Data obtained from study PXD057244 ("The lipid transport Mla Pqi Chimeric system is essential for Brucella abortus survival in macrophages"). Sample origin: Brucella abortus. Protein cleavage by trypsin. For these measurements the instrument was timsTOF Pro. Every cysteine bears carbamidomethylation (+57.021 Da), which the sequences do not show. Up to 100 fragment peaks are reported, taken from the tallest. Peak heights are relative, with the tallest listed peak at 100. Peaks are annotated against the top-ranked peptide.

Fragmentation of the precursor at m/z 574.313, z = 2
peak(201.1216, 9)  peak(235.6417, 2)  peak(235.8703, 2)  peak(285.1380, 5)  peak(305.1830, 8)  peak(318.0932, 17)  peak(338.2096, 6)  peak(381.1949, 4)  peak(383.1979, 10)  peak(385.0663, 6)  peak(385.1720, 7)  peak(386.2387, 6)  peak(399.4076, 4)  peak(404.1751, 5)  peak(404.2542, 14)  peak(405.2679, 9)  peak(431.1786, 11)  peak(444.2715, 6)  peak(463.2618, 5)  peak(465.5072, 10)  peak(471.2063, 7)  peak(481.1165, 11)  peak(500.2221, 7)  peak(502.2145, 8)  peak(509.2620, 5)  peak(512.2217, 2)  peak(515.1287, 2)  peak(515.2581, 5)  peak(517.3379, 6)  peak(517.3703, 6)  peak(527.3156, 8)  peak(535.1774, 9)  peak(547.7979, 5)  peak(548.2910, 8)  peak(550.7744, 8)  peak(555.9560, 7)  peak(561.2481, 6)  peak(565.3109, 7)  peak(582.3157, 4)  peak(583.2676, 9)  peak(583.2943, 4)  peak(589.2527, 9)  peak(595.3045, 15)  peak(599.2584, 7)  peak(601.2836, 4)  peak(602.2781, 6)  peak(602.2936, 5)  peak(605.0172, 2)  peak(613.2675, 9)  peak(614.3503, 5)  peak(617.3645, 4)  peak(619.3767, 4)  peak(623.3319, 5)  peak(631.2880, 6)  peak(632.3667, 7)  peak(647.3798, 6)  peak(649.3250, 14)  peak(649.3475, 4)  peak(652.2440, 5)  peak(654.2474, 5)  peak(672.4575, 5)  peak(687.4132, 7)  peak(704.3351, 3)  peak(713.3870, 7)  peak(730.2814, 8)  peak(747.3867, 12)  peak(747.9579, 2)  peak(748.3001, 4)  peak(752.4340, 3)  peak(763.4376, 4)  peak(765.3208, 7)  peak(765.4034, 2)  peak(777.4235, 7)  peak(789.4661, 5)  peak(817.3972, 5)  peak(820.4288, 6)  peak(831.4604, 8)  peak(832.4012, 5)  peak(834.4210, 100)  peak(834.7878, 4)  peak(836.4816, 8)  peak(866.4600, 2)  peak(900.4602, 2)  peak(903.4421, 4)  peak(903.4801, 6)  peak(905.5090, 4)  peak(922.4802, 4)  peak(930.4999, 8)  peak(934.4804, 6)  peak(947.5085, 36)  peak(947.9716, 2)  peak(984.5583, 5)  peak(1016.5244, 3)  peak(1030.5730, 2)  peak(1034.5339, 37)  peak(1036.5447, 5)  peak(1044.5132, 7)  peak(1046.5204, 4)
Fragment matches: 305.18: y3, 404.25: y4, 517.34: y5, 632.37: y6, 747.39: y7, 834.42: y8, 947.51: y9, 1034.53: y10, 201.12: b2, 631.29: b6, 386.24: y4-18, 614.35: y6-18, 817.40: y8-17, 1016.52: y10-18, 509.26: y10-17(2+), 565.31: precursor-18(2+), 318.09: internal SDD, 431.18: internal LSDD
Best match: LSLSDDLVASK
Reliability: 99%
Modifications: none | Molecular formula: C49H86N12O19 | Theoretical neutral mass: 1146.6132 Da | Explained intensity: 39% | Protein match: Uncharacterized protein (BruAb1_1798, Q57B70) | Residues: 1279-1289 | Taxon: Brucella abortus | Stretches of unproven order: A9-K11